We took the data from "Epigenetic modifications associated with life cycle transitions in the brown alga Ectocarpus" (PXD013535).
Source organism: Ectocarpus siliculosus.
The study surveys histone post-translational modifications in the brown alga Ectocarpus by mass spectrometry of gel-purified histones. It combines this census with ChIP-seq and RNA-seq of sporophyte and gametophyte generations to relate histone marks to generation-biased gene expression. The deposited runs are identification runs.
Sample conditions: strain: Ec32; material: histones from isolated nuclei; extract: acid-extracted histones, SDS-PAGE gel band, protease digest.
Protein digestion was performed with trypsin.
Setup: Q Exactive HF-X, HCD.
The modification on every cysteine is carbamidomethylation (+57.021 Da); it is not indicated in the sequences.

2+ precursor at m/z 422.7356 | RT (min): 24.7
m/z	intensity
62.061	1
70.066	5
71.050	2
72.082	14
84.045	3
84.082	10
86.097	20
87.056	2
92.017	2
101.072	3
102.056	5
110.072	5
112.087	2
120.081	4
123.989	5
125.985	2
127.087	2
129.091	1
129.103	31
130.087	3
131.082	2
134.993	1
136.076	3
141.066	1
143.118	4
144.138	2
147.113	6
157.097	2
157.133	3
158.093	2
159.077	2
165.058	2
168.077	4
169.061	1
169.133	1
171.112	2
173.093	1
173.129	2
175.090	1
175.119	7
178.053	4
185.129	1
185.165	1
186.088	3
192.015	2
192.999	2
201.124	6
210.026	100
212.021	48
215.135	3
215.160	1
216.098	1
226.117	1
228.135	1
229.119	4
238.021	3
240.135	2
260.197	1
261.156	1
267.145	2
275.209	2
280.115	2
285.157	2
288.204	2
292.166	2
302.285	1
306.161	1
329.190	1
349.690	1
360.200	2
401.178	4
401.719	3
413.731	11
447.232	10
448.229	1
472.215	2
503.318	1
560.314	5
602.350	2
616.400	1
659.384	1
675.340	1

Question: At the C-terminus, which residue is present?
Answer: Arginine (R)

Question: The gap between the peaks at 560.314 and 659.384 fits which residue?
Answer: The residue matching the gap of 99.070 is valine (V), residue mass 99.068.

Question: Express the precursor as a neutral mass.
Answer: The neutral mass is 843.457 Da, from (m/z − 1.00728) × 2.

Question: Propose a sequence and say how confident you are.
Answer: QGVLSANR
Probability: 0.95

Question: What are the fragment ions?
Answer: 72.082 (imm. V); 84.045 (imm. Q-17); 86.097 (imm. L/I); 87.056 (imm. N); 101.072 (a1); 112.087 (imm. R-17); 158.093 (a2); 168.077 (b2-18); 169.061 (b2-17); 175.119 (y1); 186.088 (b2); 267.145 (b3-18); 285.157 (b3); 360.200 (y3); 413.731 (precursor-18^2); 447.232 (y4); 560.314 (y5); 659.384 (y6)

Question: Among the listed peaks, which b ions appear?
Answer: b2 and b3.

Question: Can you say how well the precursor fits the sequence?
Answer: m/z (calc) = 422.7354; error = +0.5 ppm.

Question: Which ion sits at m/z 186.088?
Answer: m/z 186.088 is identified as b2, representing the first 2 residues (QG), charge 1+.